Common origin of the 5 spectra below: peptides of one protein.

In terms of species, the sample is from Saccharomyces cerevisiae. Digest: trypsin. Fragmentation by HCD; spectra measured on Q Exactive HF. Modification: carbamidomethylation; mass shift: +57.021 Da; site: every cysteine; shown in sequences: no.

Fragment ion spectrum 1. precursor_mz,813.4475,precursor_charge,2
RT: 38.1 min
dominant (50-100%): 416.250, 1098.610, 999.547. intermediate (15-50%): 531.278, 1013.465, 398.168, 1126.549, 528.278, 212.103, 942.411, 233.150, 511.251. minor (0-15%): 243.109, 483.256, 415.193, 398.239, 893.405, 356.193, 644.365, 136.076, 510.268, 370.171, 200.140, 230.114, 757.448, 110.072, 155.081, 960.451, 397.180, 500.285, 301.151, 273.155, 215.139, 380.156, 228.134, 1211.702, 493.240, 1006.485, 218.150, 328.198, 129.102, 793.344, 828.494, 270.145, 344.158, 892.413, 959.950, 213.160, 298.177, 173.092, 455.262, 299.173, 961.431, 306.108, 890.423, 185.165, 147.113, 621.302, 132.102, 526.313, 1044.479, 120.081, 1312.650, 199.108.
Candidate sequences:
- ATGANIVGNALIDPTAK (confidence 99%)
Ions assigned: 147.113 is y1 +K, 218.150 is y2 +A, 416.250 is y4 +PT, 531.278 is y5 +D, 644.365 is y6 +I, 757.448 is y7 +L, 999.547 is y10 +GNA, 1098.610 is y11 +V, 1211.702 is y12 +I, 173.092 is b2 +AT, 230.114 is b3 +G, 301.151 is b4 +A, 415.193 is b5 +N, 528.278 is b6 +I, 129.102 is y1-H2O, 200.140 is y2-H2O, 398.239 is y4-H2O, 155.081 is b2-H2O, 212.103 is b3-H2O, 397.180 is b5-H2O, 398.168 is b5-NH3, 510.268 is b6-H2O, 511.251 is b6-NH3, 273.155 is a4, 500.285 is a6, 185.165 is internal IV-CO, 199.108 is internal PT, 213.160 is internal IV, 228.134 is internal NI, 243.109 is internal GAN, 270.145 is internal PTA, 299.173 is internal ANI, 344.158 is internal TGAN, 356.193 is internal GANI

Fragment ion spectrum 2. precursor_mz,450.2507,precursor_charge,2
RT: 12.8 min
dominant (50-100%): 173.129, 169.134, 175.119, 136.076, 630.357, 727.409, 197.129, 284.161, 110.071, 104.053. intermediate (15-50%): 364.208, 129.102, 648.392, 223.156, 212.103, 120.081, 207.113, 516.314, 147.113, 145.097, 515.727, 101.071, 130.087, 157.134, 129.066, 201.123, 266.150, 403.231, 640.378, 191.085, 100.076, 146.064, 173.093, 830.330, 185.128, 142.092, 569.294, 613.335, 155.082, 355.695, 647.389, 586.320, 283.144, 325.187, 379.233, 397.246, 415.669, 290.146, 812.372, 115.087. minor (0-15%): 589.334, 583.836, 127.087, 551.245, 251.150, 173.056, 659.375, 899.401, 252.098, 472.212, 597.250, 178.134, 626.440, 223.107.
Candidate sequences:
- ATPNLIDR (confidence 99%)
Ions assigned: 175.119 is y1 +R, 290.146 is y2 +D, 403.231 is y3 +I, 516.314 is y4 +L, 630.357 is y5 +N, 727.409 is y6 +P, 364.208 is y6++, 173.093 is b2 +AT, 613.335 is y5-NH3, 355.695 is y6-NH3++, 155.082 is b2-H2O, 145.097 is a2, 325.187 is internal PNL

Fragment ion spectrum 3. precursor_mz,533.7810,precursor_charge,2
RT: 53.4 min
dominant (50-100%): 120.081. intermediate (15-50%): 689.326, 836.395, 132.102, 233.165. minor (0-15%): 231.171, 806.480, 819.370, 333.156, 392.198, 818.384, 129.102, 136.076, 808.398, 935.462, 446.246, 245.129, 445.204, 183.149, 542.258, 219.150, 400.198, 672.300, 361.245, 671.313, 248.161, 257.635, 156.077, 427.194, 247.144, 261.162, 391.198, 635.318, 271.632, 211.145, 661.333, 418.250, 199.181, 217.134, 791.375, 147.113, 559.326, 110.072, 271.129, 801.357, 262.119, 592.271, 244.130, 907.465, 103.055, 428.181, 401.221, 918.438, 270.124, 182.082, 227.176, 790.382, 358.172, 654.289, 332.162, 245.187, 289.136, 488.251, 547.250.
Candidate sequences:
- KDNSPFFVL (confidence 99%)
Ions assigned: 132.102 is y1 +L, 231.171 is y2 +V, 244.130 is b2 +KD, 358.172 is b3 +N, 445.204 is b4 +S, 542.258 is b5 +P, 271.632 is b5++, 689.326 is b6 +F, 836.395 is b7 +F, 935.462 is b8 +V, 427.194 is b4-H2O, 428.181 is b4-NH3, 671.313 is b6-H2O, 672.300 is b6-NH3, 818.384 is b7-H2O, 819.370 is b7-NH3, 918.438 is b8-NH3, 661.333 is a6, 808.398 is a7, 907.465 is a8, 217.134 is internal PF-CO, 219.150 is internal FV-CO, 245.129 is internal PF, 247.144 is internal FV, 332.162 is internal SPF, 392.198 is internal PFF, 120.081 is imm F

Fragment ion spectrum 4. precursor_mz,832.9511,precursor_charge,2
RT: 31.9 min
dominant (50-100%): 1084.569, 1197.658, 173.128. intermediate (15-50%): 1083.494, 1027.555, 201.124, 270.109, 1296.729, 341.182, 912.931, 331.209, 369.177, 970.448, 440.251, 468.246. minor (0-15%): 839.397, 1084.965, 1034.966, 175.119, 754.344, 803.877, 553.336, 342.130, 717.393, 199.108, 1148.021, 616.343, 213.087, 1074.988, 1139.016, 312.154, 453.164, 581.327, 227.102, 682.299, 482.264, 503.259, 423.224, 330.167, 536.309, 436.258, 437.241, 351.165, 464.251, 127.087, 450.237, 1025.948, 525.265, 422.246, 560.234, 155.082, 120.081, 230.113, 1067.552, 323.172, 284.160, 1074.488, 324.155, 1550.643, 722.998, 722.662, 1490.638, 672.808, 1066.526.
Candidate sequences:
- GPDVVIGPNVTIGDGVR (confidence 99%)
Ions assigned: 175.119 is y1 +R, 331.209 is y3 +GV, 503.259 is y5 +GD, 616.343 is y6 +I, 717.393 is y7 +T, 1027.555 is y10 +PNV, 1084.569 is y11 +G, 1197.658 is y12 +I, 1296.729 is y13 +V, 155.082 is b2 +GP, 270.109 is b3 +D, 369.177 is b4 +V, 468.246 is b5 +V, 581.327 is b6 +I, 1067.552 is y11-NH3, 351.165 is b4-H2O, 450.237 is b5-H2O, 127.087 is a2, 341.182 is a4, 440.251 is a5, 553.336 is a6, 173.128 is internal VT-CO, 201.124 is internal VT, 213.087 is internal PD, 312.154 is internal PDV

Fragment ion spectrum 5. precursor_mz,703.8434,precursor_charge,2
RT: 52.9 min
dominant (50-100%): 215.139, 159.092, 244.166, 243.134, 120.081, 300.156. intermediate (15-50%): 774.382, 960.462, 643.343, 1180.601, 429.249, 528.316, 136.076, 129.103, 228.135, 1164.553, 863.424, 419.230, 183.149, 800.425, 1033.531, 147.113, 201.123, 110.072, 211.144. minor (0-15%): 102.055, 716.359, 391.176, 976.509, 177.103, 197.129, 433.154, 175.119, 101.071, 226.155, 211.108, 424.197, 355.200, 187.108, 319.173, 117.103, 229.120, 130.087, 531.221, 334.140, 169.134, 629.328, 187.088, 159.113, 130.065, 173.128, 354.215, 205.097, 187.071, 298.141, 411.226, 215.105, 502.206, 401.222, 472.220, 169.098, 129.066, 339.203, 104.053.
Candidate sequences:
- LEGFWMDVGQPK (confidence 99%)
Ions assigned: 147.113 is y1 +K, 244.166 is y2 +P, 429.249 is y4 +GQ, 528.316 is y5 +V, 643.343 is y6 +D, 774.382 is y7 +M, 960.462 is y8 +W, 1164.553 is y10 +GF, 243.134 is b2 +LE, 300.156 is b3 +G, 129.103 is y1-H2O, 130.087 is y1-NH3, 226.155 is y2-H2O, 354.215 is y3-H2O, 355.200 is y3-NH3, 472.220 is y8-NH3++, 215.139 is a2, 177.103 is internal GF-CO, 187.071 is internal EG, 205.097 is internal GF, 334.140 is internal EGF, 391.176 is internal GFW, 433.154 is internal WMD, 101.071 is imm Q, 102.055 is imm E, 104.053 is imm M, 120.081 is imm F, 159.092 is imm W

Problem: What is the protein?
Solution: Mannose-1-phosphate guanyltransferase (PSA1, P41940).

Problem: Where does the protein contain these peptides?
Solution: KDNSPFFVL (99-107), ATPNLIDR (152-159), LEGFWMDVGQPK (213-224), ATGANIVGNALIDPTAK (246-262), GPDVVIGPNVTIGDGVR (270-286).

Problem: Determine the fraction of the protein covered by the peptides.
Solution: Of 361 residues, they cover 63 (17%).